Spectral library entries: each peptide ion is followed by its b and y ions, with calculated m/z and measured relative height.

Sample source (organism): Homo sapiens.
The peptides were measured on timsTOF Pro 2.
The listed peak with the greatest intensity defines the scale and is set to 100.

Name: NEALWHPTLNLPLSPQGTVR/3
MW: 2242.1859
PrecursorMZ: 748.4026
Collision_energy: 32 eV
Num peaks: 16
475.230 76 b8++
477.772 100 y9++
560.315 16 y5
614.293 27 b5
657.368 52 y6
744.400 47 y7
751.352 34 b6
815.457 87 y15++
857.484 30 y8
934.986 5 b17++
954.537 36 y9
965.039 53 y17++
1000.557 88 y18++
1067.621 44 y10
1176.580 52 b10
1289.664 24 b11

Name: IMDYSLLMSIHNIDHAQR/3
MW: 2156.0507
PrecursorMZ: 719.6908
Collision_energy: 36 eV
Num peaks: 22
360.159 56 b3
374.215 55 y3
495.747 100 y8++
511.274 48 y4
523.222 52 b4
610.254 89 b5
626.300 70 y5
661.325 97 y11++
717.867 78 y12++
723.338 47 b6
739.385 65 y6
774.409 6 y13++
817.925 88 y14++
853.427 39 y7
899.457 70 y15++
956.970 43 y16++
990.486 25 y8
1022.491 79 y17++
1103.570 48 y9
1190.603 74 y10
1321.643 12 y11
1418.681 36 b12

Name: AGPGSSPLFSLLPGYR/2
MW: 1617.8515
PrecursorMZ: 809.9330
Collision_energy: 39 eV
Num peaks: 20
283.140 36 b4
370.172 64 b5
395.204 63 y3
457.204 64 b6
492.257 68 y4
554.257 64 b7
605.341 33 y5
667.341 56 b8
718.425 5 y6
805.457 100 y7
814.409 48 b9
901.441 31 b10
952.525 37 y8
1014.525 37 b11
1065.609 39 y9
1127.609 39 b12
1162.662 80 y10
1249.694 41 y11
1336.726 34 y12
1393.747 37 y13

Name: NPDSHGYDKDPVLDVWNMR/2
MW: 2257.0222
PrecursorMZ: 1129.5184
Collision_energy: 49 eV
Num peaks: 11
551.221 27 b5
608.242 100 b6
705.350 52 y5
820.377 57 y6
886.333 39 b8
933.461 32 y7
1032.530 61 y8
1129.454 11 b10
1129.582 30 y9
1372.704 31 y11
1553.687 36 b14

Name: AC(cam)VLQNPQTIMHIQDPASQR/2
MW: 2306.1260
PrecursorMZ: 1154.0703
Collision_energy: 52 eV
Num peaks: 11
331.143 38 b3
390.210 54 y3
444.228 49 b4
558.299 100 y5
572.286 52 b5
686.329 63 b6
801.385 51 y7
914.469 12 y8
1182.568 13 y10
1393.672 6 b12
1621.812 23 y14

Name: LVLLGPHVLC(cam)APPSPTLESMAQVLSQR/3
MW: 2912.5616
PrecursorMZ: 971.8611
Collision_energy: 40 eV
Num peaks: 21
390.210 44 y3
510.269 39 y9++
551.826 47 b10++
602.362 43 y5
730.382 61 y13++
730.421 95 y6
730.461 68 b7
801.458 40 y7
822.425 69 y15++
826.963 64 b16++
829.529 30 b8
870.951 90 y16++
932.498 100 y8
942.614 47 b9
1019.530 32 y9
1148.573 48 y10
1173.681 75 b11
1206.145 66 b23++
1238.128 67 y23++
1270.734 58 b12
1362.705 19 y12

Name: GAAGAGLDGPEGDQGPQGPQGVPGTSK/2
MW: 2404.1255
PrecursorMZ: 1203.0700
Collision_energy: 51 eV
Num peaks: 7
328.162 69 b5
489.267 64 y5
613.294 95 b8
670.315 100 b9
870.468 59 y9
896.411 88 b11
953.432 41 b12

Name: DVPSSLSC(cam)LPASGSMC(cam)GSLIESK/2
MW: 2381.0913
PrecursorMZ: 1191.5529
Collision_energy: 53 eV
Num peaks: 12
363.187 56 y3
599.304 40 b6
686.336 91 b7
846.366 65 b8
959.450 100 b9
1024.480 59 y9
1127.540 60 b11
1168.534 29 y11
1271.594 56 b13
1326.603 30 y13
1423.656 7 y14
1649.697 31 b16

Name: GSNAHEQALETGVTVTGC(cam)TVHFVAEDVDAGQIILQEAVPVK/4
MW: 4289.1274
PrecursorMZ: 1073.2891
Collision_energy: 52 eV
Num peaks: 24
246.181 73 y2
343.234 73 y3
442.302 53 y4
467.200 47 b5
513.340 67 y5
596.242 51 b6
598.271 44 b12++
770.441 100 y7
795.338 13 b8
798.387 51 b16++
826.897 53 b17++
883.525 48 y8
906.913 40 b18++
908.422 36 b9
996.609 25 y9
1037.465 49 b10
1075.500 46 b21++
1109.693 40 y10
1138.512 65 b11
1149.034 51 b22++
1195.534 48 b12
1198.569 91 b23++
1294.602 47 b13
1494.718 39 b15

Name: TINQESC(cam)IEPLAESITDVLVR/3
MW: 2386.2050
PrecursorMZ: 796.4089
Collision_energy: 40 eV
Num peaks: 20
215.139 38 b2
329.182 31 b3
387.271 28 y3
457.241 73 b4
486.340 63 y4
586.283 41 b5
601.367 47 y5
656.877 100 y12++
673.315 44 b6
702.414 46 y6
815.499 76 y7
833.346 39 b7
902.531 35 y8
946.430 21 b8
1031.573 60 y9
1075.472 31 b9
1102.610 45 y10
1215.694 15 y11
1312.747 34 y12
1441.790 12 y13

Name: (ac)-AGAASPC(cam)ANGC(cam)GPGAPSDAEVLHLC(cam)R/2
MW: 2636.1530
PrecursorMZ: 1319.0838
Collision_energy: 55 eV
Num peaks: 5
335.150 60 y2
400.183 100 b5
698.377 67 y5
797.445 44 y6
926.488 81 y7

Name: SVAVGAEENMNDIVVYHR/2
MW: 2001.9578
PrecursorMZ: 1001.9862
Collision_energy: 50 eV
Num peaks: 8
475.241 100 y3
574.310 61 y4
614.314 74 b7
786.462 47 y6
988.440 59 b10
1015.532 22 y8
1146.572 43 y9
1260.615 26 y10

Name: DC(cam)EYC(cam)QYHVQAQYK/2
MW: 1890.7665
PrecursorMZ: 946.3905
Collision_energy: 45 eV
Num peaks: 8
310.176 100 y2
405.107 42 b3
509.272 49 y4
637.330 34 y5
736.399 83 y6
873.458 87 y7
1164.580 20 y9
1255.451 42 b9

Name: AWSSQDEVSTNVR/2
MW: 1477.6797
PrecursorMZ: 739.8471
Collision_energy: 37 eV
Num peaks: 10
345.156 85 b3
576.310 78 y5
675.273 89 b6
675.378 83 y6
804.421 100 y7
903.384 64 b8
919.448 17 y8
1047.506 32 y9
1134.539 54 y10
1221.571 86 y11